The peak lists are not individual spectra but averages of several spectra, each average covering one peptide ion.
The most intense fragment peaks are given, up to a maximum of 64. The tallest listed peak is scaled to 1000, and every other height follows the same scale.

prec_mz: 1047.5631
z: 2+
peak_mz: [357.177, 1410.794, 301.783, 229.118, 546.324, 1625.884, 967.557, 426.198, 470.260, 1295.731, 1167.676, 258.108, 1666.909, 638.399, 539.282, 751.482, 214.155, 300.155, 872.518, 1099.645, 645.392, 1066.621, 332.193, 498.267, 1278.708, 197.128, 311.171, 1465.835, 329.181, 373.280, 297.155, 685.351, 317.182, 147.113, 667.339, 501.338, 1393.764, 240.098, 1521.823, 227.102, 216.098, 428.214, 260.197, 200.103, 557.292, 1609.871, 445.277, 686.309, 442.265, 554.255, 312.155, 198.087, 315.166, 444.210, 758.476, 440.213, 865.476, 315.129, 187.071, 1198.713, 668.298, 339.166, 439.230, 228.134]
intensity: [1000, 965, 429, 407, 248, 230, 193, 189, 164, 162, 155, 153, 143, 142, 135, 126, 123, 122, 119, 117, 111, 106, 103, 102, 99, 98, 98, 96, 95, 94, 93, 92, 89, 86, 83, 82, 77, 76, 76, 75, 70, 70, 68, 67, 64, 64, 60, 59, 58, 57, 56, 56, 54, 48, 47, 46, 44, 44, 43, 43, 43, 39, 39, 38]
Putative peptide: IDAQGGSGIQTVTDLHQLLK
Reliability: 99%
Modifications: none; Calculated monoisotopic mass: 2093.1117 Da; Share of listed intensity explained: 31%; Residues whose order the peaks leave open: I1-D2, G5-S7, T13-D14
Peaks accounted for: 147.113 [y1+]; 229.118 [b2+]; 260.197 [y2+]; 300.155 [b3+]; 311.171 [int. QTV-H2O]; 315.129 [int. DAQ]; 315.166 [int. GSGI]; 329.181 [int. QTV]; 373.280 [y3+]; 428.214 [b4+]; 442.265 [int. IQTV]; 501.338 [y4+]; 638.399 [y5+]; 668.298 [b8-H2O+]; 686.309 [b8+]; 751.482 [y6+]; 967.557 [y8+]; 1066.621 [y9+]; 1167.676 [y10+]; 1278.708 [y11-NH3+]; 1295.731 [y11+]; 1465.835 [y13+]; 1666.909 [y16+]

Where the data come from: The origin of the sample is Escherichia coli. Fragmentation was carried out by HCD.